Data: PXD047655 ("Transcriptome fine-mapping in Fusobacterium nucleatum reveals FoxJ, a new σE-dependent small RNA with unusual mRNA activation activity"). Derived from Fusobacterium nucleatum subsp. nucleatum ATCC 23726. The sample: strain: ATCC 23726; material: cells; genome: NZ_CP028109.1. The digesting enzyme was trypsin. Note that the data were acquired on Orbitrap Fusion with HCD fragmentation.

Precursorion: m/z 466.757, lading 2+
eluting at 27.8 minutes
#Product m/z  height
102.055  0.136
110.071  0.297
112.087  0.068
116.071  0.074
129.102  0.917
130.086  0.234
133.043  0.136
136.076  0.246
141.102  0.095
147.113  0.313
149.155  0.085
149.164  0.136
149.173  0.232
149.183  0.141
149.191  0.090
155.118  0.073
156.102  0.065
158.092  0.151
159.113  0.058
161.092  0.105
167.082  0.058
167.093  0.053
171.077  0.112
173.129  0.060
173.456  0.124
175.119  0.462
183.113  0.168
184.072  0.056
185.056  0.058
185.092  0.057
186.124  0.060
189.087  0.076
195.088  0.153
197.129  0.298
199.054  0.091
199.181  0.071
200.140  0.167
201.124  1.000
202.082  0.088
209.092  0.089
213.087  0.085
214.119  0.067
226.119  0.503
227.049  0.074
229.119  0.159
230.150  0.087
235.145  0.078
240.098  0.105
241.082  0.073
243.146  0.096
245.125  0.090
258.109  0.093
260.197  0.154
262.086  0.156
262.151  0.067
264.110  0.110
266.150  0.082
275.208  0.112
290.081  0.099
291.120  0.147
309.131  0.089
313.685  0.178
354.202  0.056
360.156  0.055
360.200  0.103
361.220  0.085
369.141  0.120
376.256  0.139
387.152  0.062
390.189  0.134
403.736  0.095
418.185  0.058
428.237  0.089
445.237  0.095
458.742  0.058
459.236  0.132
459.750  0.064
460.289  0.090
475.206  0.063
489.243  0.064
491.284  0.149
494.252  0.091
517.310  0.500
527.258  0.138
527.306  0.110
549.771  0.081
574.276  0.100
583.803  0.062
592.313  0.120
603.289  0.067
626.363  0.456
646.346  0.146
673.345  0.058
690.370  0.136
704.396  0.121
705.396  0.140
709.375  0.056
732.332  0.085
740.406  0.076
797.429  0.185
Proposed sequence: DINVN[Deamidated]TKK (more likely than not)
Observed mass: 931.499 Da
Annotation: 129.102 is y(1)-H2O, 130.086 is y(1)-NH3, 147.113 is y(1), 201.124 is a(2), 229.119 is b(2), 275.208 is y(2), 376.256 is y(3), 491.284 is y(4), 704.396 is y(6)